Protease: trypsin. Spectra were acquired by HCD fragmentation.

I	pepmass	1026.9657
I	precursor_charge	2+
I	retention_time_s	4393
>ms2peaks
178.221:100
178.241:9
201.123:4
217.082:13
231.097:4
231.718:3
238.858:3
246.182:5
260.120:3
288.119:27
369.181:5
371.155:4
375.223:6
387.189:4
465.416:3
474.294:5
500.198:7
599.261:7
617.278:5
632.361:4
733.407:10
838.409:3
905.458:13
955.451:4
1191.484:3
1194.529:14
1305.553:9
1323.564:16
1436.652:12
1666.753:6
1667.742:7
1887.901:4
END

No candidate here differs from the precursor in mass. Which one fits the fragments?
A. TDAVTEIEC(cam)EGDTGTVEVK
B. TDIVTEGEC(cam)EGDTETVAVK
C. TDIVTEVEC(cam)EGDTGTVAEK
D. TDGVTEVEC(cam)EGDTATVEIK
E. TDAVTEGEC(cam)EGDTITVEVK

Answer: A
b and y ions with a match: 14 for A, 3 for B, 1 for C, 1 for D and 9 for E.

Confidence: almost certain
Fragment annotation:
288.119,b3
1323.564,y12
1194.529,y11
905.458,y9
217.082,b2
1436.652,y13
733.407,y7
1305.553,y12-H2O
599.261,b6-H2O
1666.753,y15
375.223,y3
246.182,y2
369.181,b4-H2O
617.278,b6
474.294,y4
201.123,internal VT
231.097,internal TE
387.189,b4
632.361,y6
260.120,a3